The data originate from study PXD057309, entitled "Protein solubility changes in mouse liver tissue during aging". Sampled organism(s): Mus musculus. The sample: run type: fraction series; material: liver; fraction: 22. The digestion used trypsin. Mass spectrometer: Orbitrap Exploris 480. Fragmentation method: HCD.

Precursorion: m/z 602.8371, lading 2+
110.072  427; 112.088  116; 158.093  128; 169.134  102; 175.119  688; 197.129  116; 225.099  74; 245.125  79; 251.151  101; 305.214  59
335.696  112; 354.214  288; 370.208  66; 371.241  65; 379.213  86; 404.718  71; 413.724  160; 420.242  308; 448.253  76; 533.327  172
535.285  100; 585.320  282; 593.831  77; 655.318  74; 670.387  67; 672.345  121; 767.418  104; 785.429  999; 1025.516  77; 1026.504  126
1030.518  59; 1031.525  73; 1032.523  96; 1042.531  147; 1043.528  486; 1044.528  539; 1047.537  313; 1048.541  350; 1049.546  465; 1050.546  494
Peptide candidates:
1. [TMTpro]-DIHSSVSR	confident
Molecular formula: C44[13C]7H86N14[15N]2O17; Precursor error: +5.3 ppm; Cleavages seen: 5 of 7; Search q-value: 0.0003
Fragment matches: 110.072 [Imm-H]; 112.088 [Imm-R-NH3]; 158.093 [y1-NH3+]; 175.119 [y1+]; 225.099 [int HS]; 245.125 [y2-NH3+]; 251.151 [int IH]; 305.214 [tag ion]; 370.208 [b4-H2O++]; 379.213 [b4++]; 413.724 [b5-H2O++]; 420.242 [b1+]; 448.253 [y4+]; 533.327 [b2+]; 535.285 [y5+]; 593.831 [parent-H2O++]; 655.318 [y6-NH3+]; 670.387 [b3+]; 672.345 [y6+]; 767.418 [y7-H2O+]; 785.429 [y7+]